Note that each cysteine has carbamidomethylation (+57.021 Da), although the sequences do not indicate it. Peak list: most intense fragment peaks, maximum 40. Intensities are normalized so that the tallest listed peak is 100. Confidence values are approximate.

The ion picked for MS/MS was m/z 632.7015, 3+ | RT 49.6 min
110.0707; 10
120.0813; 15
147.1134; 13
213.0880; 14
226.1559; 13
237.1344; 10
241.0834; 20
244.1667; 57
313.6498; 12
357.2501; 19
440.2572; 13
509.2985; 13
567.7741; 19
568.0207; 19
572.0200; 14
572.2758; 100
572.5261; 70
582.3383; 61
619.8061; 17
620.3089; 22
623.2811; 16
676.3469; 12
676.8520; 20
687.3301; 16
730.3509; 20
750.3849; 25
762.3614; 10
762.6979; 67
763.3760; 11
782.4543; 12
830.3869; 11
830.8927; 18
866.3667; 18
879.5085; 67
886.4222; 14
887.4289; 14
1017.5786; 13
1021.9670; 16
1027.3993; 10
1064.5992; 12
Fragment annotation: {"110.0707": "imm(H)", "237.1344": "b2", "440.2572": "y9++", "509.2985": "b10++", "582.3383": "y6", "782.4543": "y8", "879.5085": "y9", "1017.5786": "b10", "1064.5992": "y11"}
Candidate: HVGKTPIVGQPSIPGGPVR
Confidence in the match: 0.90
Mods: none
Formula: C85H142N26O23
Calculated monoisotopic mass: 1895.0741 Da
From protein: Alpha-2-HS-glycoprotein (AHSG, P12763)
Protein positions: 330-348
Organism: Bos taurus
Precursor neutral mass: 1895.083 Da
Termini: one end was not made by the enzyme
Order not shown by the fragments: H1-V2, G3-V8, G9-Q10, S12-I13, P14-R19

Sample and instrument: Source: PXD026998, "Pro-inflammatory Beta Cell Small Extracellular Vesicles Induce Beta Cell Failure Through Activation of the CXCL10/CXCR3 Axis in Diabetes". The analysed material came from Mus musculus. Sample conditions: strain: MIN6; material: small extracellular vesicles from beta cells; treatment: pro-inflammatory cytokines. Proteins were proteolysed with trypsin. Instrument: Orbitrap Fusion Lumos, HCD.